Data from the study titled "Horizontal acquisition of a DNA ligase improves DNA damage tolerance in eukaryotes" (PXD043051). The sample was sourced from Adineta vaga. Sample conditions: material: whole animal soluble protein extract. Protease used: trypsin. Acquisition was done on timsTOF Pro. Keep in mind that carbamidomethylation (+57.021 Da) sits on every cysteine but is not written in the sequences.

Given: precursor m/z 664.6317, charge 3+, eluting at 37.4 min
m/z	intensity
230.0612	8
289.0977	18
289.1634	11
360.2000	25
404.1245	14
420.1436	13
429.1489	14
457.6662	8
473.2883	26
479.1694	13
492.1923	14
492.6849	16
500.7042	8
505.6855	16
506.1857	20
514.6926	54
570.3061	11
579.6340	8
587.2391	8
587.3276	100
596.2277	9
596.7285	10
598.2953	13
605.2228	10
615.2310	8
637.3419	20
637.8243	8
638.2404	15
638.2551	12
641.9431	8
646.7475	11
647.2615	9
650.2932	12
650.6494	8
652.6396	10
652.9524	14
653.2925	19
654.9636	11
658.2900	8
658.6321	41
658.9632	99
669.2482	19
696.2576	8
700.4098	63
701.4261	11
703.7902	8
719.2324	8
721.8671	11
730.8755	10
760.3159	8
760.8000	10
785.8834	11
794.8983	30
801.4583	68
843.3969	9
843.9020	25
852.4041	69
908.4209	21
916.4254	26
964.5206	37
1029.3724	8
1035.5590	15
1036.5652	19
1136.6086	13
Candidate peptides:
- CQDEADHTAYTINLANR, 99%
Matched intensity: 73%; Precursor neutral mass: 1990.873 Da
Peak identities: y2+ 289.1634, y3+ 360.2000, y4+ 473.2883, y5+ 587.3276, y6+ 700.4098, y7+ 801.4583, y8+ 964.5206, y9+ 1035.5590, y10+ 1136.6086, y11++ 637.3419, y14++ 794.8983, y15++ 852.4041, y16++ 916.4254, b2+ 289.0977, b3+ 404.1245, b6+ 719.2324, b8++ 479.1694, b9++ 514.6926, b10++ 596.2277, b11++ 646.7475, b13++ 760.3159, y5-NH3+ 570.3061, y13-NH3++ 721.8671, y14-H2O++ 785.8834, y15-H2O++ 843.3969, y15-NH3++ 843.9020, b9-H2O++ 505.6855, b9-NH3++ 506.1857, b11-NH3++ 638.2404, prec-H2O+++ 658.6321, prec-NH3+++ 658.9632, b10++ M+1 596.7285, y9+ M+1 1036.5652